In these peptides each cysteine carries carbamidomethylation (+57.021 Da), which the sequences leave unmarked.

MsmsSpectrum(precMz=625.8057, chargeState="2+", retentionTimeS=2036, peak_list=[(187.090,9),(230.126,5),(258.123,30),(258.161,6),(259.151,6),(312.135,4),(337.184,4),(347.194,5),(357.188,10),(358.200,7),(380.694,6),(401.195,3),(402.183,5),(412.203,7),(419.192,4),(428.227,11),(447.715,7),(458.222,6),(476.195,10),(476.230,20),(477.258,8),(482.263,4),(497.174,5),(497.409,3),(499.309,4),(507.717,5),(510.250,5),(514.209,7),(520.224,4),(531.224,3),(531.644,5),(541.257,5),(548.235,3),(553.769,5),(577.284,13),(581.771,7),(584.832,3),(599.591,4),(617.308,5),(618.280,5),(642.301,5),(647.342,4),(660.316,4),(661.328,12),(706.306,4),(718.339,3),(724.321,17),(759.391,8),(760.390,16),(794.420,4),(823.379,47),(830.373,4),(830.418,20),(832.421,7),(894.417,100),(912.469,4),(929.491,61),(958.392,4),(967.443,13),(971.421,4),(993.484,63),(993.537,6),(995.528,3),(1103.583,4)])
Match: AWVAVM[Oxidation]TEAEK, probability 99%
Calculated mass: 1249.6013 Da | Error: -3.5 ppm | Explained intensity: 65% | Backbone bonds with an ion: 7 of 10 | Protein match: Protein kinase C and casein kinase substrate in neurons 2 (PACSIN2, Q1RMR9) | Measured neutral mass: 1249.597 Da | Order not fixed by the main ion series: A1-W2, A9-K11
Annotated peaks:
* 230.126 = a2
* 258.123 = b2
* 347.194 = y3
* 357.188 = b3
* 412.203 = y7++
* 419.192 = int. AVM[Oxidation]T
* 428.227 = b4
* 447.715 = y8++
* 458.222 = y4-H2O
* 476.230 = y4
* 577.284 = y5
* 581.771 = y10-NH3++
* 660.316 = y6-CH4SO
* 706.306 = y6-H2O
* 724.321 = y6
* 759.391 = y7-CH4SO
* 823.379 = y7
* 830.418 = y8-CH4SO
* 894.417 = y8
* 929.491 = y9-CH4SO
* 993.484 = y9

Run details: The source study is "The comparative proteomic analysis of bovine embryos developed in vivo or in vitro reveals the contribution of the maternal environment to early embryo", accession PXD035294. The sample analysed here came from Bos taurus. Proteins were digested with trypsin. MS used: timsTOF.